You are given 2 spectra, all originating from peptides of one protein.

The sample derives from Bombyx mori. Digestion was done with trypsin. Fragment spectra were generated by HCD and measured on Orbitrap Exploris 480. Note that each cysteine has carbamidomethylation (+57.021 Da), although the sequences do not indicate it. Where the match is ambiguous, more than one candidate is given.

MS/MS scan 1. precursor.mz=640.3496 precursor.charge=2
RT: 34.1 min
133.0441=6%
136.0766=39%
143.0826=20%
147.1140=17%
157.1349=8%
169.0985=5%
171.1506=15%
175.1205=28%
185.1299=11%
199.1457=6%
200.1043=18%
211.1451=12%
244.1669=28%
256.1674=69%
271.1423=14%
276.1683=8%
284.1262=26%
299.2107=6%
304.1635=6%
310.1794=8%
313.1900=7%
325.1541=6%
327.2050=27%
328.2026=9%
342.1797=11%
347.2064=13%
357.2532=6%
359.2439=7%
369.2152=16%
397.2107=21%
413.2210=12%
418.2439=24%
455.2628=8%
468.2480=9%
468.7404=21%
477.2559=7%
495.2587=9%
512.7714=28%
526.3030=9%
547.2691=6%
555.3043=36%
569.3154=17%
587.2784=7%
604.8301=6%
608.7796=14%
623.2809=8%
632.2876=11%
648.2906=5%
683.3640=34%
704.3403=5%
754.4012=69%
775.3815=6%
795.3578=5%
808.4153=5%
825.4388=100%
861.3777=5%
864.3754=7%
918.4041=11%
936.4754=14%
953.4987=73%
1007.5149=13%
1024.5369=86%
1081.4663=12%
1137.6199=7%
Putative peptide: AAIAQAAQHAATR
Reliability: 99%
Peak assignments:
133.0441=6% = unassigned
136.0766=39% = unassigned
143.0826=20% = b_2+
147.1140=17% = unassigned
157.1349=8% = int AI-CO
169.0985=5% = unassigned
171.1506=15% = unassigned
175.1205=28% = y_1+
185.1299=11% = int AI
199.1457=6% = unassigned
200.1043=18% = int AQ
211.1451=12% = unassigned
244.1669=28% = unassigned
256.1674=69% = b_3+
271.1423=14% = int AQA
276.1683=8% = y_2+
284.1262=26% = unassigned
299.2107=6% = a_4+
304.1635=6% = unassigned
310.1794=8% = unassigned
313.1900=7% = int IAQ
325.1541=6% = unassigned
327.2050=27% = b_4+
328.2026=9% = unassigned
342.1797=11% = int AQAA
347.2064=13% = y_3+
357.2532=6% = unassigned
359.2439=7% = unassigned
369.2152=16% = unassigned
397.2107=21% = unassigned
413.2210=12% = y_8++
418.2439=24% = y_4+
455.2628=8% = b_5+
468.2480=9% = y_9-H2O++
468.7404=21% = y_9-NH3++
477.2559=7% = y_9++
495.2587=9% = unassigned
512.7714=28% = y_10++
526.3030=9% = b_6+
547.2691=6% = unassigned
555.3043=36% = y_5+
569.3154=17% = y_11++
587.2784=7% = unassigned
604.8301=6% = y_12++
608.7796=14% = unassigned
623.2809=8% = unassigned
632.2876=11% = unassigned
648.2906=5% = unassigned
683.3640=34% = y_6+
704.3403=5% = unassigned
754.4012=69% = y_7+
775.3815=6% = unassigned
795.3578=5% = unassigned
808.4153=5% = y_8-NH3+
825.4388=100% = y_8+
861.3777=5% = unassigned
864.3754=7% = unassigned
918.4041=11% = unassigned
936.4754=14% = y_9-NH3+
953.4987=73% = y_9+
1007.5149=13% = y_10-NH3+
1024.5369=86% = y_10+
1081.4663=12% = unassigned
1137.6199=7% = y_11+

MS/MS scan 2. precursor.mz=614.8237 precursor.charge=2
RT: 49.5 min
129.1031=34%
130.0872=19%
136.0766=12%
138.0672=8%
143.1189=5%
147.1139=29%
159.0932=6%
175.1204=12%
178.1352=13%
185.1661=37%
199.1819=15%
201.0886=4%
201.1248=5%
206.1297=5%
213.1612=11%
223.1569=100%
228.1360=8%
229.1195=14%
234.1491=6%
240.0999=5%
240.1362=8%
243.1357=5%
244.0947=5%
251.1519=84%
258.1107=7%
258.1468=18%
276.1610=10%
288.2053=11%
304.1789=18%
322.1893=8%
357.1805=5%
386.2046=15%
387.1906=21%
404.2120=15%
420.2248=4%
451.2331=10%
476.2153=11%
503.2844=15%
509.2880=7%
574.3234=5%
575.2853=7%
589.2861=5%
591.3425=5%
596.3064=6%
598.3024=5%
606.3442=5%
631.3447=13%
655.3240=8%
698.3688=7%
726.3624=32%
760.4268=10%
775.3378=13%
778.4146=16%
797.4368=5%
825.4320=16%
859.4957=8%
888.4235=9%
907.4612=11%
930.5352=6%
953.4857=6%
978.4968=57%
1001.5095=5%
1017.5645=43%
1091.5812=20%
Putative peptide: HLAEFGAVQEK
Reliability: 99%
Peak assignments:
129.1031=34% = y_1-H2O+
130.0872=19% = y_1-NH3+
136.0766=12% = unassigned
138.0672=8% = unassigned
143.1189=5% = unassigned
147.1139=29% = y_1+
159.0932=6% = unassigned
175.1204=12% = unassigned
178.1352=13% = unassigned
185.1661=37% = unassigned
199.1819=15% = unassigned
201.0886=4% = int AE
201.1248=5% = unassigned
206.1297=5% = unassigned
213.1612=11% = unassigned
223.1569=100% = a_2+
228.1360=8% = int VQ
229.1195=14% = unassigned
234.1491=6% = unassigned
240.0999=5% = int QE-H2O
240.1362=8% = unassigned
243.1357=5% = unassigned
244.0947=5% = unassigned
251.1519=84% = b_2+
258.1107=7% = int QE
258.1468=18% = y_2-H2O+
276.1610=10% = unassigned
288.2053=11% = unassigned
304.1789=18% = b_3-H2O+
322.1893=8% = b_3+
357.1805=5% = int VQE
386.2046=15% = y_3-H2O+
387.1906=21% = y_3-NH3+
404.2120=15% = y_3+
420.2248=4% = unassigned
451.2331=10% = b_4+
476.2153=11% = unassigned
503.2844=15% = y_4+
509.2880=7% = unassigned
574.3234=5% = y_5+
575.2853=7% = unassigned
589.2861=5% = unassigned
591.3425=5% = unassigned
596.3064=6% = unassigned
598.3024=5% = b_5+
606.3442=5% = unassigned
631.3447=13% = y_6+
655.3240=8% = b_6+
698.3688=7% = a_7+
726.3624=32% = b_7+
760.4268=10% = unassigned
775.3378=13% = unassigned
778.4146=16% = y_7+
797.4368=5% = a_8+
825.4320=16% = b_8+
859.4957=8% = unassigned
888.4235=9% = unassigned
907.4612=11% = y_8+
930.5352=6% = unassigned
953.4857=6% = b_9+
978.4968=57% = y_9+
1001.5095=5% = unassigned
1017.5645=43% = unassigned
1091.5812=20% = y_10+
Likely also present: LVSAVNEIEKK (2+), giving b_2+ 213.1612, y_6+ 760.4268, y_7+ 859.4957, y_8+ 930.5352, y_9+ 1017.5645

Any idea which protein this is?
Very long-chain specific acyl-CoA dehydrogenase, mitochondrial (A0A8R2LU12).

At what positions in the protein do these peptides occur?
AAIAQAAQHAATR (325-337), HLAEFGAVQEK (343-353).

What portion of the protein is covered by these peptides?
24 of 625 amino acid residues (4%).